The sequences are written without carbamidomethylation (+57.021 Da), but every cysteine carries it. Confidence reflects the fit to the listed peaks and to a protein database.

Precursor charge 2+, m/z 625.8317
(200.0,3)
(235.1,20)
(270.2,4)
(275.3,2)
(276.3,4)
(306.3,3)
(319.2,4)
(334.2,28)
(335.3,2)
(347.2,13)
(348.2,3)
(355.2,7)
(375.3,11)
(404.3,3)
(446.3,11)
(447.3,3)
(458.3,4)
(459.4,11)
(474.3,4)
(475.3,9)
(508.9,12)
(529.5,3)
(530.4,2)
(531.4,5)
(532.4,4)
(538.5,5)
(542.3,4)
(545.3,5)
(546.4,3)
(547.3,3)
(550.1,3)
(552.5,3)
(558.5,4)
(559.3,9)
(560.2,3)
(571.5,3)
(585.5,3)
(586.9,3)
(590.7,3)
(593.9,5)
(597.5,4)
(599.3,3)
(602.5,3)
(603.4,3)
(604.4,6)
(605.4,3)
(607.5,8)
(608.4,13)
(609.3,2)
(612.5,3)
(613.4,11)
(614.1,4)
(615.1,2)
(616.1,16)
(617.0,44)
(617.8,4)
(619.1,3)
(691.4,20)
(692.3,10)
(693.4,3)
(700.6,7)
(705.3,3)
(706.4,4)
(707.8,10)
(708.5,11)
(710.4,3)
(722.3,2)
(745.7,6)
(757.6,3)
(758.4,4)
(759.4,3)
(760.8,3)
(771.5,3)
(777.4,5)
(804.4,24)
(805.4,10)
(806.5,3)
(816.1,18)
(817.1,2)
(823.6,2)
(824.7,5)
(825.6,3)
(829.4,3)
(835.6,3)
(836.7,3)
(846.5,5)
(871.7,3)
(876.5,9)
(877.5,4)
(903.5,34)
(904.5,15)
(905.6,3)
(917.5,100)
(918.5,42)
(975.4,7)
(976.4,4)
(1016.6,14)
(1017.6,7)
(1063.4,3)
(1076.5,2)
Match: SM(+15.99)VPQFAVVTR - 99%
PTMs: oxidation on M2
Theoretical neutral mass: 1249.6489 Da
Precursor mass error: -0.0 ppm
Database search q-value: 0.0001
Neutral mass: 1249.649 Da
Residues whose order the peaks leave open: S1-M2, P4-Q5
Ion assignments: 235.1: b2, 276.3: y2, 334.2: b3, 375.3: y3, 459.4: y8 2+, 474.3: y4, 508.9: y9 2+, 542.3: b5-NH3, 545.3: y5, 559.3: b5, 560.2: b5 M+1, 617.0: prec-H2O 2+, 706.4: b6, 777.4: b7, 876.5: b8, 877.5: b8 M+1, 917.5: y8, 918.5: y8 M+1, 1016.6: y9, 1017.6: y9 M+1, 1076.5: b10

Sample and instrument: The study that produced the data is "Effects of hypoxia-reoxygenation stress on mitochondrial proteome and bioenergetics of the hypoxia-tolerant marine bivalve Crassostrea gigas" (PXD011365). The specimen is from Magallana gigas. Digestion: trypsin. MS2 resolution: low (0.5 m/z tolerance).